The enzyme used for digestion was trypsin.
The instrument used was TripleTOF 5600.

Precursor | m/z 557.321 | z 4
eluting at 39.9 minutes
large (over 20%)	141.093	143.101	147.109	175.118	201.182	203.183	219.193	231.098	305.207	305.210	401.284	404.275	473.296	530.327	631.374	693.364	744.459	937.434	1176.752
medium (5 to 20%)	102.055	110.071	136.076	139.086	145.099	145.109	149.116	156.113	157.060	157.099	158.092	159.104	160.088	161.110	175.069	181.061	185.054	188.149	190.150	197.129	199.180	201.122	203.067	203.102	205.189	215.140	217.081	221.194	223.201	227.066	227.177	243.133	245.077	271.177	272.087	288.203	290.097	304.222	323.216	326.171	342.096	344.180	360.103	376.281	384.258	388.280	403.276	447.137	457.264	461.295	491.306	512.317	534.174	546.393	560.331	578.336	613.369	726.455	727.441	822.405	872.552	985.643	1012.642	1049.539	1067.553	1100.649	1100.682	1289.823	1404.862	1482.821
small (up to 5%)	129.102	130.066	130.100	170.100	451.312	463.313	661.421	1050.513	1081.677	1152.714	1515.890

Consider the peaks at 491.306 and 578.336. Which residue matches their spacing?
gap=87.030; residue=serine (S); residue mass=87.032

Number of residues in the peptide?
Its length is 14 residues.

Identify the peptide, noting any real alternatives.
(itraq8)-VSSDEDLK(itraq8)LTELLR
Reliability: confident, 99%

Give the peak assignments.
404.275: b1
744.459: y6
631.374: y5
937.434: b6
305.210: intact tag
175.118: y1
530.327: y4
693.364: b4
401.284: y3
1176.752: y7
231.098: int TE
473.296: b2-H2O
245.077: int DE
271.177: y2-NH3
376.281: a1
491.306: b2
344.180: int LTE
157.060: int SS-H2O
326.171: int LTE-H2O
158.092: y1-NH3
272.087: int SSD-H2O
288.203: y2
215.140: int LT
197.129: int LT-H2O
1289.823: y8
1482.821: b8
360.103: int DED
203.102: int TE-CO
1404.862: y9
102.055: imm. E
822.405: b5
217.081: int DE-CO
243.133: int EL
384.258: y3-NH3
727.441: y6-NH3
512.317: y4-H2O
560.331: b3-H2O
457.264: int LTEL
290.097: int SSD
578.336: b3
726.455: y6-H2O
613.369: y5-H2O
227.066: int DE-H2O
175.069: int SS
1050.513: b7
463.313: a2
1515.890: y10-H2O

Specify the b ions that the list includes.
b1, b2, b3, b4, b5, b6, b7 and b8.

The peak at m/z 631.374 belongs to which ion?
The signal at m/z 631.374 corresponds to y5, namely the last 5 residues (TELLR), charge 1+.

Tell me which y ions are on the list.
y1, y2, y3, y4, y5, y6, y7, y8 and y9.